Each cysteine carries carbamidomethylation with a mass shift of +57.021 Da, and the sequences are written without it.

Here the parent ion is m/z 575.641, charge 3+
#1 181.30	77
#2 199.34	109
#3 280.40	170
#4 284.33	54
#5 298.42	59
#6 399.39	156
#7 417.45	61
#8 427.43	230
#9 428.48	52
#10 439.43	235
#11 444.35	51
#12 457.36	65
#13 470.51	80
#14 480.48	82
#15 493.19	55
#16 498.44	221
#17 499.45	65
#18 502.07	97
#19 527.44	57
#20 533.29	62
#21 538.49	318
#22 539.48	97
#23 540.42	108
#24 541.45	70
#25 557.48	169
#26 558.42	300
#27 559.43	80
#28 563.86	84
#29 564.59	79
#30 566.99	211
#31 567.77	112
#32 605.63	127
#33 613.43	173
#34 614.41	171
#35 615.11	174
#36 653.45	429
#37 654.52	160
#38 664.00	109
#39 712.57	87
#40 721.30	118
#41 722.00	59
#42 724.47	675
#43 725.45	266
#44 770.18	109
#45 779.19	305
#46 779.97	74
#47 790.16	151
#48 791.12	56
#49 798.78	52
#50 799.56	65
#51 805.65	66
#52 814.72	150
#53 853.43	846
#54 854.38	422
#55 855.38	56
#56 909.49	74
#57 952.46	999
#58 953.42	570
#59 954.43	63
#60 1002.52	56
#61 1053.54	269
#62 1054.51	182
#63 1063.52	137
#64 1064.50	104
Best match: QRANLAAGAYPASAVHK [35%]; alternatively PADDVPKPLSHNAVHK [20%]
More than one sequence is compatible with the scan.
Observed mass: 1723.901 Da
Peaks accounted for for the leading candidate:
y2: 284.33
b9^2: 427.43
y16^3: 533.29
b11^2: 557.48
y15^2 or b15^2: 721.30
b16^2 or y16-H2O^2: 790.16
b9: 853.43
b9 M+1: 854.38

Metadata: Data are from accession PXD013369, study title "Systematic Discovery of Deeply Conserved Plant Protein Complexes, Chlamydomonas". The sample comes from Chlamydomonas reinhardtii. Co-fractionation mass spectrometry (CF-MS) of Chlamydomonas reinhardtii native protein extracts, used to find conserved plant protein complexes. Whole-organism extract of strain UTEX 90 was separated by size exclusion and by ion exchange chromatography. An attempted nuclear extract of the cell-wall-less strain UTEX 2337 was separated by size exclusion. Each fraction was analysed by LC-MS/MS. Recorded for this sample: run type: fraction series; material: whole cells; fraction: 50. Protease for the digest: trypsin. Which fragmentation method? CID. MS2 resolution: low (0.5 m/z tolerance).